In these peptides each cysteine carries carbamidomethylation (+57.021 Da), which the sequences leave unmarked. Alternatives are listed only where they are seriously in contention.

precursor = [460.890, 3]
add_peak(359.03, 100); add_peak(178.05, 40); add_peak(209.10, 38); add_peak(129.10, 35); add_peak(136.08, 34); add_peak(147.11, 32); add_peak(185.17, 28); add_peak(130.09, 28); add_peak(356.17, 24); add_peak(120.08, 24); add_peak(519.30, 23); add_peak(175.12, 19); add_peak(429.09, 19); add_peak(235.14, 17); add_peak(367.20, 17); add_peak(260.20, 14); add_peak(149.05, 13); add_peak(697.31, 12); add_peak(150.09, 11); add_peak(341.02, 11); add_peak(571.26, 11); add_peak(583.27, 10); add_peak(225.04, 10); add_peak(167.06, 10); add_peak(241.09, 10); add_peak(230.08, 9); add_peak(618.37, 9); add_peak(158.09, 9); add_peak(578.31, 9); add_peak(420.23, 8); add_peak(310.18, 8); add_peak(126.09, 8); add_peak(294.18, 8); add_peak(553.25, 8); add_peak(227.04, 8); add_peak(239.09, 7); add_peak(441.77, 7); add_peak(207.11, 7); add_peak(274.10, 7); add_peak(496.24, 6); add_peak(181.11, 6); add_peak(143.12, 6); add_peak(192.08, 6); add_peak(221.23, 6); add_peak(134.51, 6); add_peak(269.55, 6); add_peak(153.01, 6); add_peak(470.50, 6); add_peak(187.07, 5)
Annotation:
ion	m/z
y1	147.11
y2	310.18
y3	367.20
y4	496.24
y5	583.27
y6	697.31
b2	209.10
b3	356.17
b5	571.26
y1-H2O	129.10
y1-NH3	130.09
b5-H2O	553.25
a2	181.11
int. SEG	274.10
immonium F	120.08
immonium Y	136.08
Proposed sequence: AHFSQINSEGYK
Reliability: 99%
Bond coverage: 9 of 11
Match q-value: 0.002
Peptide ends: one end was not made by the enzyme
Stretches of unproven order: A1-H2, S4-Q5

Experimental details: Recorded for this sample: organism: Clostridium kluyveri-dominated enrichment culture; material: cell pellet; medium: mineral medium. Proteins were digested with trypsin. Instrument = Q Exactive; fragmentation = HCD.